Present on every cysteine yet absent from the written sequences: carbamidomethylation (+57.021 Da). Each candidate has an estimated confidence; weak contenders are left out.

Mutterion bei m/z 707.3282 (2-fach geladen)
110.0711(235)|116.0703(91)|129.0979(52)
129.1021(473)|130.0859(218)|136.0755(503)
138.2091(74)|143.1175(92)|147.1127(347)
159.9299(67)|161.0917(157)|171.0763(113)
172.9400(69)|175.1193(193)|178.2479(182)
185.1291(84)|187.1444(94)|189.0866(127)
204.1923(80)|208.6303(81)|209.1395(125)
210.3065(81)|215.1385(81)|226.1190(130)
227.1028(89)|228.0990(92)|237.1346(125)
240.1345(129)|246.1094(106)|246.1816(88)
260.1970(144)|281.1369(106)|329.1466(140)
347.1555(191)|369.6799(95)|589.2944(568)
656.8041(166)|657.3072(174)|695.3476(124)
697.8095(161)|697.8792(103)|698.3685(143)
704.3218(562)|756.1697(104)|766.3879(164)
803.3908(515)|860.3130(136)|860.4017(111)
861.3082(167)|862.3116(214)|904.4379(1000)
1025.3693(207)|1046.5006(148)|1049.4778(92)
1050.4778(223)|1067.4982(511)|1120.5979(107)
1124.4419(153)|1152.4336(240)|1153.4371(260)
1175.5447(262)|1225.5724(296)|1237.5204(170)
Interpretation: STGTYTVDGEVER [confident]
Modifications: none; Explained intensity: 44%; Bond coverage: 8 of 12; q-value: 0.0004; Taxon: Prevotella intermedia; Peptide ends: one end was not made by the enzyme
Fragment assignments:
- y1+ +R, 175.12
- y5+, 589.29
- y6+ +D, 704.32
- y7+ +V, 803.39
- y8+ +T, 904.44
- y9+ +Y, 1067.50
- y11+ +GT, 1225.57
- b2+ +ST, 189.09
- b3+ +G, 246.11
- b4+ +T, 347.16
- y9-NH3+, 1050.48
- b2-H2O+, 171.08
- b3-H2O+, 228.10
- b4-H2O+, 329.15
- a2+, 161.09
- immonium Y, 136.08

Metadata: The sample material stems from Prevotella intermedia ATCC 25611 = DSM 20706. The sample: strain: ATCC 25611. The proteins were cleaved with trypsin. The spectra were recorded on Orbitrap Fusion Lumos.